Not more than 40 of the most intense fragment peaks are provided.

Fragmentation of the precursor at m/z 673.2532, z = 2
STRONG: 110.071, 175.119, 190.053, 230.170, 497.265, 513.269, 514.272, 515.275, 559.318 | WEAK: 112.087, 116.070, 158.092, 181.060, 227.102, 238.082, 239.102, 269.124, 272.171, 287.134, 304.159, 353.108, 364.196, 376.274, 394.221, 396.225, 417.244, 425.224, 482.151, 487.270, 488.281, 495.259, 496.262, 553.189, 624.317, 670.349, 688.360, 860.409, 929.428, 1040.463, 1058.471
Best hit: [+42.0106]-M[+15.9949]ES[+79.9663]GDEAAIER (99%)
Modifications: acetylation on the N-terminus, oxidation on M1 and phosphorylation on S3; Matched intensity: 30%; Bonds covered: 8 of 10; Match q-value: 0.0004; Protein match: Ribonuclease H2 subunit C (RNASEH2C, Q8TDP1); Organism: Homo sapiens; Order not fixed by the main ion series: E2-S3, G4-D5
Peaks accounted for:
175.119	y1+
304.159	y2+
417.244	y3+
488.281	y4+
559.318	y5+
688.360	y6+
860.409	y8+
190.053	b1+
158.092	y1-NH3+
287.134	y2-NH3+
670.349	y6-H2O+
929.428	y9-H3PO4+
1058.471	y10-H3PO4+
112.087	R-NH3 immonium

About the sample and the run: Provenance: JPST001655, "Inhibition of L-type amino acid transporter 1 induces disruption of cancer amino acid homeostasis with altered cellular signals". The biological source of the sample is Homo sapiens. Sample conditions: material: biliary tract cancer cells; strain: KKU-100; time: 15 min; extract: Fe(III)-IMAC phosphopeptide enrichment. Proteolytic enzyme: trypsin. Spectra from Q Exactive.